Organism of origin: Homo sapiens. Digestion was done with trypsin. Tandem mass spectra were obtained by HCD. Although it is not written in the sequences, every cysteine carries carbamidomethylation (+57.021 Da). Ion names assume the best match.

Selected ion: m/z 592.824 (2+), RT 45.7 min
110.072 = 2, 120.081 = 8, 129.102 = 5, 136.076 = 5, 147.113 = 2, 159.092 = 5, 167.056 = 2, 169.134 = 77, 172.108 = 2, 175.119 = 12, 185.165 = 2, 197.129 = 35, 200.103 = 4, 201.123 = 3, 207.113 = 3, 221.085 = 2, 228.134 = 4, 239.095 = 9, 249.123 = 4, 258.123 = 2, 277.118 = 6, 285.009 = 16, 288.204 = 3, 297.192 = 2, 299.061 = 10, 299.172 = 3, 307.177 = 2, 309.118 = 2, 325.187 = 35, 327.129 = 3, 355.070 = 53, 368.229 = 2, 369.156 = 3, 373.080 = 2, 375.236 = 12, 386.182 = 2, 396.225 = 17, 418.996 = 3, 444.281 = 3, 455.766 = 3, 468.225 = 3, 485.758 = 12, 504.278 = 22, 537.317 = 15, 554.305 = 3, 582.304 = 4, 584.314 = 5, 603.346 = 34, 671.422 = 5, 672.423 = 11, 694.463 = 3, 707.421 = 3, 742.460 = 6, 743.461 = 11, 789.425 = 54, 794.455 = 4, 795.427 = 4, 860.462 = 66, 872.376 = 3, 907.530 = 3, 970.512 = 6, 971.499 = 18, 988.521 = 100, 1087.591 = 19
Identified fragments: 159.092 = imm(W) | 169.134 = a2 | 172.108 = internal QA-CO | 175.119 = y1 | 197.129 = b2 | 200.103 = internal QA | 201.123 = internal SL | 228.134 = internal VQ | 258.123 = internal AW | 288.204 = y2 | 297.192 = a3 | 299.172 = internal VQA | 307.177 = b3-H2O | 325.187 = b3 | 368.229 = a4 | 375.236 = y3 | 386.182 = internal QAW | 396.225 = b4 | 485.758 = y8-H2O 2+ | 504.278 = y4 | 554.305 = a5 | 582.304 = b5 | 584.314 = parent-NH3 2+ | 603.346 = y5 | 789.425 = y6 | 860.462 = y7 | 970.512 = y8-H2O | 971.499 = y8-NH3 | 988.521 = y8 | 1087.591 = y9
Best hit: PVQAWVESLR, 99%
Modified residues: none
Chemical formula: C54H85N15O15
Calculated mass: 1183.6350 Da
Share of listed intensity explained: 72%
Measured neutral mass: 1183.633 Da
Order not shown by the fragments: none